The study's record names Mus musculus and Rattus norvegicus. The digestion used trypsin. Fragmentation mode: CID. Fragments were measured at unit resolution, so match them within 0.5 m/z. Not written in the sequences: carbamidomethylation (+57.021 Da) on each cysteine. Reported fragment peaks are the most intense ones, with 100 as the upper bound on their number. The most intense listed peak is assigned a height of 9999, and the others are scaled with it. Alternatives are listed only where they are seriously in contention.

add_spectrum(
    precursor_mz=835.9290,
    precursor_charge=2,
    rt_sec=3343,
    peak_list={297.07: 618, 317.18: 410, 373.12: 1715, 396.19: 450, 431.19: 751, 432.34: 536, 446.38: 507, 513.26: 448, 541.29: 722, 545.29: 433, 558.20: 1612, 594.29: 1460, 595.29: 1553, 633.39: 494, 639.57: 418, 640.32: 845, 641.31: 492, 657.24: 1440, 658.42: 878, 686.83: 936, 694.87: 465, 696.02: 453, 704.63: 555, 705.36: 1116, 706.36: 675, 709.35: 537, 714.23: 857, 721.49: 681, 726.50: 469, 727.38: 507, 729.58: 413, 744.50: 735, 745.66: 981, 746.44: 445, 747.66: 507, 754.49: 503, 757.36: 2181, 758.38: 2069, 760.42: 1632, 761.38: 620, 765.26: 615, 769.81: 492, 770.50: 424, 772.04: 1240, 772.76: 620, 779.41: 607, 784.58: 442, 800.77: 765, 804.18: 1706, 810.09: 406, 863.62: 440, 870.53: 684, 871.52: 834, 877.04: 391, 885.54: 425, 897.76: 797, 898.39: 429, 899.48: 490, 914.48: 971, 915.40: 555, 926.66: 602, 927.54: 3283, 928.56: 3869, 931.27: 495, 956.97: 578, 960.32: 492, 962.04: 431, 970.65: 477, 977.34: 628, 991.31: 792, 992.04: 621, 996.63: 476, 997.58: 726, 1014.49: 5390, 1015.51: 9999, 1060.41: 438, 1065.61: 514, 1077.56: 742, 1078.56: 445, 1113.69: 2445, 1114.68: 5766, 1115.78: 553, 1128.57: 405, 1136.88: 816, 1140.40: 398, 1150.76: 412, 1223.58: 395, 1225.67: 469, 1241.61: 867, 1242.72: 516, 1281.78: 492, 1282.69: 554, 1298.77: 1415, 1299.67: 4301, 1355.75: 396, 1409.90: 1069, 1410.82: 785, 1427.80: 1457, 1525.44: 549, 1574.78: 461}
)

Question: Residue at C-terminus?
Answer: Lysine (K)

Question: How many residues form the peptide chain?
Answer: The peptide has 15 residues.

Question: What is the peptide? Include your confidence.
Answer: PFQGQVSGLYYNGLK (confidence 99%)

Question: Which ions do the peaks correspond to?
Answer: y3 at 317.18, b3 at 373.12, y4 at 431.19, b5-NH3 at 541.29, b5 at 558.20, y5 at 594.29, b6-NH3 at 640.32, b6 at 657.24, y13²⁺ at 714.23, b7-NH3 at 727.38, y6 at 757.36, y7 at 870.53, b9 at 914.48, b9 M+1 at 915.40, y8 at 927.54, y9 at 1014.49, b10-NH3 at 1060.41, b10 at 1077.56, b10 M+1 at 1078.56, y10 at 1113.69, y11 at 1241.61, y11 M+1 at 1242.72, y12 at 1298.77